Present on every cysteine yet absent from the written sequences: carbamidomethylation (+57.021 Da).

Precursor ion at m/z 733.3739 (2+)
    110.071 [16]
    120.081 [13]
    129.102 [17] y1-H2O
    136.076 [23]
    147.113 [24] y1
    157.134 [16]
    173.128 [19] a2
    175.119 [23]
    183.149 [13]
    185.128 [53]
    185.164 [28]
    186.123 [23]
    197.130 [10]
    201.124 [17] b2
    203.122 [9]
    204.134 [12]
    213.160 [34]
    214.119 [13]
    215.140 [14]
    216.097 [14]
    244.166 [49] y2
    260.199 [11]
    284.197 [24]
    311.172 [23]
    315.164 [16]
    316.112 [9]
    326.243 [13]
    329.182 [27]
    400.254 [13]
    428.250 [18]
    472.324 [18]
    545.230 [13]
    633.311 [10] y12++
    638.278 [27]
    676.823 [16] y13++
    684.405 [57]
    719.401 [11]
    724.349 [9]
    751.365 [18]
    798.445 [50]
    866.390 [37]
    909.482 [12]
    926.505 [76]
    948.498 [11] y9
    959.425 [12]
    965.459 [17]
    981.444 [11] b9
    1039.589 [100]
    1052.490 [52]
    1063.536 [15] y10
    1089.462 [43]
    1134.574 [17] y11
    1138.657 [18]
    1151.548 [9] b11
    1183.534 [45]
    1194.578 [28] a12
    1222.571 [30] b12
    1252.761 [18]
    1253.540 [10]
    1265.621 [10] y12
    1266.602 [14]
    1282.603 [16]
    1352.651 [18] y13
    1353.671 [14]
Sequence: ISMADVDLNVAAPK + a sodium ion in place of a proton (+21.982 Da) (site open) (90%)
Protein: AHNAK nucleoprotein (AHNAK, A0A3Q1NE82)
Location: 571-584

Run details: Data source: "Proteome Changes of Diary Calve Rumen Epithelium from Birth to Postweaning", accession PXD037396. Sample source (organism): Bos taurus. Sample details: strain: Holstein; material: rumen epithelium. The digesting enzyme was trypsin. The instrument was Q Exactive HF, and the fragmentation method was HCD.